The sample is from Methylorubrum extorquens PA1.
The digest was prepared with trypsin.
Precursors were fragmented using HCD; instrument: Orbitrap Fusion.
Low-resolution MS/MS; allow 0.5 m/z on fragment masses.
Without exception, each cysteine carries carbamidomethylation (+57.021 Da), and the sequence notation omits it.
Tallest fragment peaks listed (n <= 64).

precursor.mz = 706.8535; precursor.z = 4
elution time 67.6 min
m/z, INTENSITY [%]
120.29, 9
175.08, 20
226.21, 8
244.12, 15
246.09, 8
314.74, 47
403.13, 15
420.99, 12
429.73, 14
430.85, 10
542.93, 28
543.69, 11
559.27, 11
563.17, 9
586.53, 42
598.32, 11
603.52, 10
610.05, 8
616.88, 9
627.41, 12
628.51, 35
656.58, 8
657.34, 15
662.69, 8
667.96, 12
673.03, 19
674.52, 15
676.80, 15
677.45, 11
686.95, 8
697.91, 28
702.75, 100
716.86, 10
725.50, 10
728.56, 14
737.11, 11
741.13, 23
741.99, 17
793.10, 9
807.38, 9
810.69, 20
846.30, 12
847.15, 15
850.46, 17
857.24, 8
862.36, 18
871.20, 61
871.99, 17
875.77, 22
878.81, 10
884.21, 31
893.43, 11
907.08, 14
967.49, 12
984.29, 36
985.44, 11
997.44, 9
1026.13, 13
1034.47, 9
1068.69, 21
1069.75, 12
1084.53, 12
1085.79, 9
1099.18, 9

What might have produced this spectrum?
EAGLDREILAHFQMEPETEPKLDR [0.99]

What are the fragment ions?
- precursor-H2O++++, 702.75
- b15++, 871.20
- y5++, 314.74
- y14+++, 586.53
- b17++, 984.29
- y5+, 628.51
- b23+++ or b8+, 884.21
- y9++, 542.93
- b13++, 741.13
- b10+, 1068.69
- y1+, 175.08
- y13++, 810.69
- y11++, 673.03
- y3+, 403.13
- b12++, 676.80
- y7++, 429.73
- b12-H2O++, 667.96
- b10+ M+1, 1069.75
- y9+, 1084.53
- y12++, 737.11
- b11++, 603.52
- y14++, 878.81
- b19++, 1099.18
- b18++, 1034.47
- b9+, 997.44

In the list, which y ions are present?
y1, y3, y5, y7, y9, y11, y12, y13 and y14.

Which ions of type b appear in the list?
b9, b10, b11, b12, b13, b15, b17, b18 and b19.

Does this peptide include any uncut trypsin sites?
The count is 2, after R6 and K21.